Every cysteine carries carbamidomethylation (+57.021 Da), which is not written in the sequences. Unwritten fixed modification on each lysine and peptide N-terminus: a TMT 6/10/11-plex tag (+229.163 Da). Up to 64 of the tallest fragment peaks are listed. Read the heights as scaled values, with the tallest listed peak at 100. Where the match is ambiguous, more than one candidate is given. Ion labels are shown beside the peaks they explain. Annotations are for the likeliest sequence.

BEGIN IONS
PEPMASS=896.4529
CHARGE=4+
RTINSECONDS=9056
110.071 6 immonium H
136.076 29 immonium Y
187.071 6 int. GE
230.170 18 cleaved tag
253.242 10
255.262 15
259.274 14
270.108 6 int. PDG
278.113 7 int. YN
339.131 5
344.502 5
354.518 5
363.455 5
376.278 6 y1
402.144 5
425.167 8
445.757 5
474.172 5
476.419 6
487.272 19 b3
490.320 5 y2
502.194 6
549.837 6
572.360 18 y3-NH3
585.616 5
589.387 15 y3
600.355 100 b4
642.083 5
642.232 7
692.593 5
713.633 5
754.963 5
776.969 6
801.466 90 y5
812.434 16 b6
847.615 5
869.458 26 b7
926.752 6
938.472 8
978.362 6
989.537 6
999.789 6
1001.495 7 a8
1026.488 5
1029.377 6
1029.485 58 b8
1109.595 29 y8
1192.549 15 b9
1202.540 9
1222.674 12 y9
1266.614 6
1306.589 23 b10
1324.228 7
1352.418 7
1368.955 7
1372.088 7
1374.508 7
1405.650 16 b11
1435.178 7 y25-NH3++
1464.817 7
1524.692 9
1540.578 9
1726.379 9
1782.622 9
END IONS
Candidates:
#1 EAGLPDGCYNVIQGEGETGALLGNHPDVNK (confidence 90%)
Modified residues: only the fixed ones
Share of listed intensity explained: 65%
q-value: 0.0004
Measured neutral mass: 3581.782 Da
Order not shown by the fragments: E1-G3, P5-D6, I12-L21, G23-H25, P26-D27

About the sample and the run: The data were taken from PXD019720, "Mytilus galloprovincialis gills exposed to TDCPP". Origin (species): Mytilus galloprovincialis. Sample details: run type: fraction series; material: gills; mixed conditions: control, solvent control (acetone) and TDCPP 10 µg/L at 7 and 28 days; extract: high pH reversed-phase peptide fraction; fraction: fraction 3. Protein digestion was performed with trypsin. Instrument used: LTQ Orbitrap Elite.